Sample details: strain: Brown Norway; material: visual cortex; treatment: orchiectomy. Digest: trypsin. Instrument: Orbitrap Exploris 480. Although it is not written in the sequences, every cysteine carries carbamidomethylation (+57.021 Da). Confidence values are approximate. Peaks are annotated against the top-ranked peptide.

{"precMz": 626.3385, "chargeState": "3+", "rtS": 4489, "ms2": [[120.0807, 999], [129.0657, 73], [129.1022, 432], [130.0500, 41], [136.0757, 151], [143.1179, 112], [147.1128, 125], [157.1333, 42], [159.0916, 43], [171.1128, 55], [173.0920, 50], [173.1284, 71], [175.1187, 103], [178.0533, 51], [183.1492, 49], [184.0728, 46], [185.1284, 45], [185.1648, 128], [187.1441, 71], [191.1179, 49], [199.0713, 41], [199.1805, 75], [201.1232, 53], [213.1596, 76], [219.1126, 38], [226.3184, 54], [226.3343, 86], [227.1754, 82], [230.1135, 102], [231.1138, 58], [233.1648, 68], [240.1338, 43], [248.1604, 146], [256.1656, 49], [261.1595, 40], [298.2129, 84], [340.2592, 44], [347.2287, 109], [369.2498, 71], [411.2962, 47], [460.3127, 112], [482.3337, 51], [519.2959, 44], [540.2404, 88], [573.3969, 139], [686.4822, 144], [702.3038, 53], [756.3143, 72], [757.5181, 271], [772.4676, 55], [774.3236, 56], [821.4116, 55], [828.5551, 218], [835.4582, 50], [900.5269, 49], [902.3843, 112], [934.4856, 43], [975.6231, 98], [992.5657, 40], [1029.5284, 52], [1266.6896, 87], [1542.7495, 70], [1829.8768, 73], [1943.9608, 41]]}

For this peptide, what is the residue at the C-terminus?
Lysine, K.

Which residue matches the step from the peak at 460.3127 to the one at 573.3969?
The spacing of 113.0842 matches leucine or isoleucine (L/I), whose residue mass is 113.0841.

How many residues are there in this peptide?
A total of 17 residues.

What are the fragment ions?
147.1128 is y(1) +K, 248.1604 is y(2) +T, 347.2287 is y(3) +V, 460.3127 is y(4) +L, 573.3969 is y(5) +L, 686.4822 is y(6) +L, 757.5181 is y(7) +A, 828.5551 is y(8) +A, 975.6231 is y(9) +F, 774.3236 is b(7), 902.3843 is b(8) +Q, 129.1022 is y(1)-H2O, 540.2404 is b(5)-H2O, 756.3143 is b(7)-H2O, 173.0920 is a(2), 157.1333 is AL-CO internal, 173.1284 is VT-CO internal, 185.1284 is AL internal, 185.1648 is LV-CO internal, 191.1179 is FA-CO internal, 199.1805 is LL-CO internal, 201.1232 is VT internal, 213.1596 is LV internal, 219.1126 is FA internal, 227.1754 is LL internal, 256.1656 is AAL internal, 298.2129 is ALL internal, 340.2592 is LLL internal, 369.2498 is AALL internal, 411.2962 is ALLL internal, 120.0807 is immonium F

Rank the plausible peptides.
* EAKNDSEQFAALLLVTK - very strong

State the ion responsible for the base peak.
The ion at m/z 120.0807 is immonium F, corresponding to the immonium ion of phenylalanine.

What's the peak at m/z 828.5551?
At m/z 828.5551 the ion is y(8), which denotes the last 8 residues (AALLLVTK), charge 1+.

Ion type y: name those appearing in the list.
y1, y2, y3, y4, y5, y6, y7, y8 and y9.

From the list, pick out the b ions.
b7 and b8.